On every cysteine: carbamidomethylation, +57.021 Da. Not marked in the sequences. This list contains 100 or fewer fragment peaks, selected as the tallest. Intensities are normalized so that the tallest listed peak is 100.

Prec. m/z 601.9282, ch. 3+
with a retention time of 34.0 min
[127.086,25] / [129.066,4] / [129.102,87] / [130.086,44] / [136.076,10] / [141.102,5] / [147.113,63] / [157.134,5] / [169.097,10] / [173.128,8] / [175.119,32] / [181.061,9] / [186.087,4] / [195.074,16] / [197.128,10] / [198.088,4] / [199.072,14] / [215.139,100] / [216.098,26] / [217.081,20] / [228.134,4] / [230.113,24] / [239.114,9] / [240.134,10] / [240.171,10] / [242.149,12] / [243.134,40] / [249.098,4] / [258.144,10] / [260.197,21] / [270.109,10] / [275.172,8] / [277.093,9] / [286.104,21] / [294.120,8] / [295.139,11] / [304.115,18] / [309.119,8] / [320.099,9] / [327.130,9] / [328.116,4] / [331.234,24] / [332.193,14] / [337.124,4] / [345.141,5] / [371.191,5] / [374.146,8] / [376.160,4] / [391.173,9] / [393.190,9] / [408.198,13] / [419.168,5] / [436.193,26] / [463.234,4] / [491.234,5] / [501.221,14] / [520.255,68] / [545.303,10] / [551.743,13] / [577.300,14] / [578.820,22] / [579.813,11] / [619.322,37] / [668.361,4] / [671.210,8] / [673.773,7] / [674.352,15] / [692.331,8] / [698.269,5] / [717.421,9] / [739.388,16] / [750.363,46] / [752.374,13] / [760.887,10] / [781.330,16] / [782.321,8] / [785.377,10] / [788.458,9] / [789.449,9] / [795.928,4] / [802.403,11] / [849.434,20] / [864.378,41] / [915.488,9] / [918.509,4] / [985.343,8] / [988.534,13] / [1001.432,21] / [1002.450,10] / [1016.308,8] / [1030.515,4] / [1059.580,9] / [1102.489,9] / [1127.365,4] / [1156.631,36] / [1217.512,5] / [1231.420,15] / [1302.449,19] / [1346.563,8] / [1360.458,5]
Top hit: LESQEDTHGDDMDALK
Reliability: high
Alternatives: n/a
Theoretical neutral mass: 1802.7629 Da | Matched intensity: 36% | Bond coverage: 11 of 15 | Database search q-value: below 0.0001 | Protein: Superoxide dismutase copper/zinc binding domain-containing protein (DPMN_117744, A0A9D4JL19) | Protein positions: 38-53 | Measured neutral mass: 1802.763 Da | Order not fixed by the main ion series: L1-E2, S3-Q4, G9-D10, M12-D13
Fragment matches: 129.102 y1-H2O, 130.086 y1-NH3, 147.113 y1, 215.139 a2, 243.134 b2, 260.197 y2, 327.130 int. ESQ-H2O, 331.234 y3, 345.141 int. ESQ, 501.221 y9 2+, 551.743 y10 2+, 577.300 y5, 673.773 y12 2+, 692.331 y6, 781.330 y14 2+, 864.378 y8, 1001.432 y9, 1102.489 y10, 1217.512 y11, 1346.563 y12

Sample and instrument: The sample material stems from Dreissena polymorpha. The proteins underwent trypsin digestion. Instrument of acquisition: Q Exactive.